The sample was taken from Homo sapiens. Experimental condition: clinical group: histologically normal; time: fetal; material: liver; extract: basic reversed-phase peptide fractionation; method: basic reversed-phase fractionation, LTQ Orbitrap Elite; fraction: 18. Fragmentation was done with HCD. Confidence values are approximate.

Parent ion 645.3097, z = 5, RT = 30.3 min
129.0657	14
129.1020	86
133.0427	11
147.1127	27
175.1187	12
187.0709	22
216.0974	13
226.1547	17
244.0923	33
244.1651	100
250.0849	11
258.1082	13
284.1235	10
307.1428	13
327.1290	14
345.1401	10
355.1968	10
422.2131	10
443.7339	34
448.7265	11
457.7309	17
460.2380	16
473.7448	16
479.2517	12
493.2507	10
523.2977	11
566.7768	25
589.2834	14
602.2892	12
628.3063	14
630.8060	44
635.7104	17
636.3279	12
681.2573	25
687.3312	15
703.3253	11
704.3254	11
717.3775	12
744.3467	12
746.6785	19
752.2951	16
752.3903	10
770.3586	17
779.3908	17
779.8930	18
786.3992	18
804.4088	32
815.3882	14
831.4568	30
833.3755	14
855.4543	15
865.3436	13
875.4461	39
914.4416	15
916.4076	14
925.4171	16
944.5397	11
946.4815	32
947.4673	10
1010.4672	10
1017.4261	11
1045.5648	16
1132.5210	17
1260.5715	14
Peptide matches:
  VKKDEGEGAAGAGDHKDPSLGAGEAASKESEPK (confidence 0.90)
Formula: C133H216N40O53
Precursor error: -9.8 ppm
Intensity explained: 56%
Source protein: A-kinase anchor protein 12 (AKAP12, Q02952)
Observed mass: 3221.512 Da
Residues whose order the peaks leave open: V1-E7, G11-D17, P18-L20, G23-E24, S30-E31
Ions assigned:
y(1): 147.1127
y(2): 244.1651
y(4): 460.2380
y(5): 589.2834
y(6): 717.3775
y(7): 804.4088
y(8): 875.4461
y(9): 946.4815
y(9)(2+): 473.7448
y(11)(2+): 566.7768
y(12)(2+): 602.2892
y(13)(2+): 630.8060
y(16)(2+): 779.3908
b(7): 786.3992
b(8)(2+): 422.2131
b(9)(2+): 457.7309
b(10)(2+): 493.2507
y(1)-H2O: 129.1020
y(2)-H2O: 226.1547
y(3)-H2O: 355.1968
b(9)-H2O(2+): 448.7265
b(15)-NH3(2+): 703.3253
internal-GA: 129.0657
internal-EG: 187.0709
internal-GEG: 244.0923
internal-EGA: 258.1082
y(16)(2+) isotope: 779.8930